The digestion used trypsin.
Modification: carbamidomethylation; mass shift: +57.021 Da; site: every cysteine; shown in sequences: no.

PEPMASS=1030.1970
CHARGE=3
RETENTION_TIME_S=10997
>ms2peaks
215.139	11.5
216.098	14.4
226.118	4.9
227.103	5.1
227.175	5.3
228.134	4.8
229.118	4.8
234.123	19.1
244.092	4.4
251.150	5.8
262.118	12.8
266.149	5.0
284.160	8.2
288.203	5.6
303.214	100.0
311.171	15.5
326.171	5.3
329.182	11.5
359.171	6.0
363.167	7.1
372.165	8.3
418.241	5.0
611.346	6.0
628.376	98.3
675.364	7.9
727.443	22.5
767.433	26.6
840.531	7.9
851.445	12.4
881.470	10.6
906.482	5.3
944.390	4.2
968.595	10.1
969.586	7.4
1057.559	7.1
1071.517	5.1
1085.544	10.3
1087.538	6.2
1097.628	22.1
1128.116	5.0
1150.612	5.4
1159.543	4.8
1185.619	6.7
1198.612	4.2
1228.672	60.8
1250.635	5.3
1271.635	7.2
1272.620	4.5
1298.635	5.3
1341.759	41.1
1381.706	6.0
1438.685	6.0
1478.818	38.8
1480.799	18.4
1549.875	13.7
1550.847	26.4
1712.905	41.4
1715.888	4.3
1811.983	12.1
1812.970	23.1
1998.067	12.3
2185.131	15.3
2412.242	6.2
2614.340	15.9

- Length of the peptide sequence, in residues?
  27 residues.

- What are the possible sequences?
  ITNFNSDLADSVVYAHLMEQIVPIDKR, 99%

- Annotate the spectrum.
  215.139 = b2; 216.098 = int TN; 229.118 = int DL; 234.123 = int NF-CO; 251.150 = int HL; 262.118 = int NF; 303.214 = y2; 311.171 = b3-H2O; 326.171 = int PID; 329.182 = b3; 363.167 = int TNF; 372.165 = int YAH; 418.241 = y3; 611.346 = y5-NH3; 628.376 = y5; 727.443 = y6; 840.531 = y7; 906.482 = y15 2+; 968.595 = y8; 1097.628 = y9; 1228.672 = y10; 1341.759 = y11; 1478.818 = y12; 1549.875 = y13; 1712.905 = y14; 1811.983 = y15; 1998.067 = y17; 2412.242 = y21

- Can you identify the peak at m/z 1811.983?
  The identity of the m/z 1811.983 peak is y15: the last 15 residues (VYAHLMEQIVPIDKR), charge 1+.

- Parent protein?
  Fimbrin (FM, Q26574), residues 282 to 308; the same sequence is also encoded elsewhere (other genes: 1).